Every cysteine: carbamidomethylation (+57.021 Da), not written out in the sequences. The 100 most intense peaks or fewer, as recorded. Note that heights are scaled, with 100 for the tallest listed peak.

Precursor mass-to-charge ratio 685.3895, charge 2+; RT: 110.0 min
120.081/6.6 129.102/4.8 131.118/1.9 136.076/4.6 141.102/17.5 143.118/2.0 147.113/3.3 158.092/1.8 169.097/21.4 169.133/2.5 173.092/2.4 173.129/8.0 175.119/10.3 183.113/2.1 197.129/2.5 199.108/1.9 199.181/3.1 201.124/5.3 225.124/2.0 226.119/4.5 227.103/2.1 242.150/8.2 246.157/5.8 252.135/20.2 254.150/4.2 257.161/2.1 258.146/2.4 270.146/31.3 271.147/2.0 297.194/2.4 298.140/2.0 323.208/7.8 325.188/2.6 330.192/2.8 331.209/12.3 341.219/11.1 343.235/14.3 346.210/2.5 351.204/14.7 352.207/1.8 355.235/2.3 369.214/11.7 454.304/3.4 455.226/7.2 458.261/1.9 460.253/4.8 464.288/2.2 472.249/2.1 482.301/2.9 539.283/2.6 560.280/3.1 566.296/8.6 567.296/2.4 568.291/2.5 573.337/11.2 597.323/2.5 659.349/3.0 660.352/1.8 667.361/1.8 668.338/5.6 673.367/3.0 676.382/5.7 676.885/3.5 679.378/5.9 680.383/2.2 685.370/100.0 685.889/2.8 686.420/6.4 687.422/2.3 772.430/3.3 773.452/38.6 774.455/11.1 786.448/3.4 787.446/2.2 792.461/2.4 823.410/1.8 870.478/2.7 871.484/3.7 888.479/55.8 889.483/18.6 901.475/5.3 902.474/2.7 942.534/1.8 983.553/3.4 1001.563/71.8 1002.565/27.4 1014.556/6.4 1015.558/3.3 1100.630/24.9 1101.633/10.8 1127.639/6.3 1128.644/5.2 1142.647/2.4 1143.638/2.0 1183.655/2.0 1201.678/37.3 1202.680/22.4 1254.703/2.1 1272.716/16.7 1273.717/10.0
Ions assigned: [(175.119, "y1 +R"), (331.209, "y3 +GV"), (460.253, "y4 +E"), (573.337, "y5 +L"), (773.452, "y7 +SI"), (888.479, "y8 +D"), (1001.563, "y9 +L"), (1100.630, "y10 +V"), (1201.678, "y11 +T"), (1272.716, "y12 +A"), (169.097, "b2 +PA"), (270.146, "b3 +T"), (369.214, "b4 +V"), (482.301, "b5 +L"), (597.323, "b6 +D"), (158.092, "y1-NH3"), (257.161, "y2-NH3"), (983.553, "y9-H2O"), (1254.703, "y12-H2O"), (252.135, "b3-H2O"), (351.204, "b4-H2O"), (464.288, "b5-H2O"), (141.102, "a2"), (242.150, "a3"), (341.219, "a4"), (454.304, "a5"), (676.382, "precursor-H2O^2"), (173.092, "int. AT"), (173.129, "int. TV-CO"), (183.113, "int. TV-H2O"), (201.124, "int. TV"), (271.147, "b3 iso1"), (352.207, "b4-H2O iso1"), (676.885, "precursor-H2O^2 iso1"), (774.455, "y7 iso1"), (889.483, "y8 iso1"), (1002.565, "y9 iso1"), (1101.633, "y10 iso1"), (1202.680, "y11 iso1"), (1273.717, "y12 iso1")]
Likeliest peptide: PATVLDSILEGVR - almost certain
PTMs: none
Formula: C60H104N16O20
Theoretical neutral mass: 1368.7613 Da
Share of listed intensity explained: 65%
Cleavages seen: 10 of 12
Organism: Mycobacterium tuberculosis
Observed mass: 1368.764 Da
Termini: one end was not made by the enzyme
Residues the ladder does not order: S7-I8, G11-V12

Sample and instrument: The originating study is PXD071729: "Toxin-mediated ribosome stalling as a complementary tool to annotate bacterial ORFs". Sample species: Mycobacterium tuberculosis H37Rv. Proteolytic enzyme: trypsin. The spectra were recorded on Orbitrap Eclipse.